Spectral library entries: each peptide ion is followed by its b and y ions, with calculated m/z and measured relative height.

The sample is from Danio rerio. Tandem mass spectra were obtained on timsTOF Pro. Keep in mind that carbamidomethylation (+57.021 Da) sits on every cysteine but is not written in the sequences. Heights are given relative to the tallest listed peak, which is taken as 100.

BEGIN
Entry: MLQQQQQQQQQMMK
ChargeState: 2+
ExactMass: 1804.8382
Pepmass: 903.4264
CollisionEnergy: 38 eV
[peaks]
278.153 ... 32 = y2 / 373.190 ... 85 = b3 / 409.194 ... 100 = y3 / 501.249 ... 69 = b4 /
537.252 ... 65 = y4 / 629.308 ... 17 = b5 / 665.311 ... 21 = y5 / 757.366 ... 39 = b6 /
793.370 ... 66 = y6 / 885.425 ... 61 = b7 / 921.428 ... 27 = y7 / 1013.483 ... 41 = b8 /
1049.487 ... 37 = y8 / 1141.542 ... 34 = b9 / 1177.545 ... 13 = y9 / 1305.604 ... 13 = y10
END

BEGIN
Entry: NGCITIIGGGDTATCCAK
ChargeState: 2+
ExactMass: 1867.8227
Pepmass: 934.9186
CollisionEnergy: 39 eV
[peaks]
332.102 ... 100 = b3 / 378.181 ... 60 = y3 / 445.186 ... 74 = b4 / 538.211 ... 46 = y4 /
546.234 ... 86 = b5 / 639.259 ... 60 = y5 / 659.318 ... 74 = b6 / 710.296 ... 40 = y6 /
772.402 ... 88 = b7 / 811.344 ... 44 = y7 / 829.424 ... 45 = b8 / 886.445 ... 17 = b9 /
926.371 ... 44 = y8 / 983.392 ... 21 = y9 / 1040.414 ... 81 = y10 / 1058.494 ... 7 = b11 /
1097.435 ... 55 = y11 / 1210.519 ... 40 = y12 / 1323.603 ... 20 = y13 / 1424.651 ... 26 = y14 /
1537.735 ... 9 = y15
END

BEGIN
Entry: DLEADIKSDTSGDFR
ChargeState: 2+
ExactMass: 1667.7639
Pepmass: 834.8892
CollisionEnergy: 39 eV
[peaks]
229.118 ... 10 = b2 / 322.187 ... 100 = y2 / 358.161 ... 44 = b3 / 429.198 ... 18 = b4 /
494.236 ... 23 = y4 / 544.225 ... 64 = b5 / 581.268 ... 20 = y5 / 657.309 ... 54 = b6 /
682.315 ... 34 = y6 / 785.404 ... 5 = b7 / 797.342 ... 28 = y7 / 872.436 ... 16 = b8 /
884.374 ... 32 = y8 / 987.463 ... 30 = b9 / 1012.469 ... 52 = y9 / 1088.511 ... 4 = b10 /
1125.553 ... 17 = y10 / 1240.580 ... 9 = y11 / 1311.618 ... 5 = y12 / 1347.591 ... 4 = b13 /
1440.660 ... 16 = y13 / 1494.659 ... 7 = b14
END

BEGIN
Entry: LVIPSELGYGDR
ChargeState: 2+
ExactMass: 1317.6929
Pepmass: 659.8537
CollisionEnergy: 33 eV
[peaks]
213.160 ... 54 = b2 / 290.146 ... 65 = y2 / 326.244 ... 83 = b3 / 347.167 ... 100 = y3 /
510.231 ... 71 = y4 / 510.329 ... 19 = b5 / 567.252 ... 98 = y5 / 680.336 ... 65 = y6 /
809.379 ... 90 = y7 / 896.411 ... 42 = y8 / 993.464 ... 81 = y9 / 1106.548 ... 88 = y10 /
1205.616 ... 90 = y11
END

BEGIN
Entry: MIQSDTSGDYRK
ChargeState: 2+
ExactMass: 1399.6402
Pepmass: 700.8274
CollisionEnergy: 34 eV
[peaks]
373.190 ... 56 = b3 / 460.222 ... 14 = b4 / 466.277 ... 100 = y3 / 725.358 ... 32 = y6 /
763.329 ... 44 = b7 / 826.405 ... 51 = y7 / 1028.464 ... 45 = y9 / 1156.523 ... 16 = y10
END

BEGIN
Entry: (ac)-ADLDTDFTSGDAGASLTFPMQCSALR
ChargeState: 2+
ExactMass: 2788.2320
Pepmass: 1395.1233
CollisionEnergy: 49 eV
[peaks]
288.203 ... 12 = y2 / 342.166 ... 26 = b3 / 359.240 ... 25 = y3 / 446.272 ... 24 = y4 /
457.193 ... 5 = b4 / 558.241 ... 50 = b5 / 606.303 ... 47 = y5 / 673.268 ... 38 = b6 /
734.361 ... 33 = y6 / 820.336 ... 35 = b7 / 865.402 ... 21 = y7 / 921.384 ... 39 = b8 /
962.455 ... 100 = y8 / 1008.416 ... 5 = b9 / 1065.437 ... 5 = b10 / 1109.523 ... 27 = y9 /
1180.464 ... 6 = b11 / 1210.571 ... 41 = y10 / 1251.501 ... 15 = b12 / 1308.523 ... 5 = b13 /
1323.655 ... 19 = y11 / 1379.560 ... 5 = b14 / 1410.687 ... 14 = y12 / 1466.592 ... 5 = b15 /
1481.724 ... 17 = y13 / 1538.745 ... 5 = y14 / 1609.782 ... 16 = y15 / 1680.724 ... 12 = b17
END

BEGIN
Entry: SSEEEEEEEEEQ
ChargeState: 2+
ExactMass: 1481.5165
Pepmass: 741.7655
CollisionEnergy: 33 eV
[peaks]
405.162 ... 100 = y3 / 433.157 ... 12 = b4 / 534.204 ... 24 = y4 / 562.199 ... 51 = b5 /
663.247 ... 32 = y5 / 691.242 ... 49 = b6 / 792.289 ... 74 = y6 / 820.284 ... 51 = b7 /
921.332 ... 58 = y7 / 949.327 ... 28 = b8 / 1078.370 ... 45 = b9 / 1179.417 ... 42 = y9 /
1207.412 ... 15 = b10 / 1336.455 ... 72 = b11
END

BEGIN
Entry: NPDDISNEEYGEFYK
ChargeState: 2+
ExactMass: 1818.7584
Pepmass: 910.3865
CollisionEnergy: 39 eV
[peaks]
212.103 ... 13 = b2 / 310.176 ... 49 = y2 / 327.130 ... 20 = b3 / 442.157 ... 100 = b4 /
457.245 ... 34 = y3 / 555.241 ... 53 = b5 / 586.287 ... 17 = y4 / 642.273 ... 27 = b6 /
643.309 ... 42 = y5 / 756.316 ... 15 = b7 / 806.372 ... 31 = y6 / 885.358 ... 26 = b8 /
935.415 ... 11 = y7 / 1014.401 ... 6 = b9 / 1064.457 ... 11 = y8 / 1177.464 ... 7 = b10 /
1178.500 ... 15 = y9 / 1265.532 ... 15 = y10 / 1363.528 ... 6 = b12 / 1378.616 ... 3 = y11 /
1493.643 ... 10 = y12
END

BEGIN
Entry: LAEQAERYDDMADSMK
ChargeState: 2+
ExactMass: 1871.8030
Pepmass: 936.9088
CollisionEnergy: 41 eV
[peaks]
185.128 ... 100 = b2 / 278.153 ... 32 = y2 / 314.171 ... 50 = b3 / 365.185 ... 84 = y3 /
442.230 ... 73 = b4 / 480.212 ... 54 = y4 / 513.267 ... 41 = b5 / 551.249 ... 16 = y5 /
642.309 ... 34 = b6 / 682.290 ... 45 = y6 / 797.317 ... 16 = y7 / 912.344 ... 43 = y8 /
1076.501 ... 38 = b9 / 1191.528 ... 43 = b10
END

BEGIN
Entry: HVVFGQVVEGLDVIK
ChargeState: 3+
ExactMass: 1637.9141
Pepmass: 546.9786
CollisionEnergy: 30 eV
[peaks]
336.203 ... 100 = b3 / 359.265 ... 54 = y3 / 474.292 ... 85 = y4 / 540.293 ... 19 = b5 /
644.398 ... 57 = y6 / 668.352 ... 85 = b6 / 767.420 ... 80 = b7 / 773.440 ... 89 = y7 /
872.509 ... 41 = y8 / 971.577 ... 67 = y9
END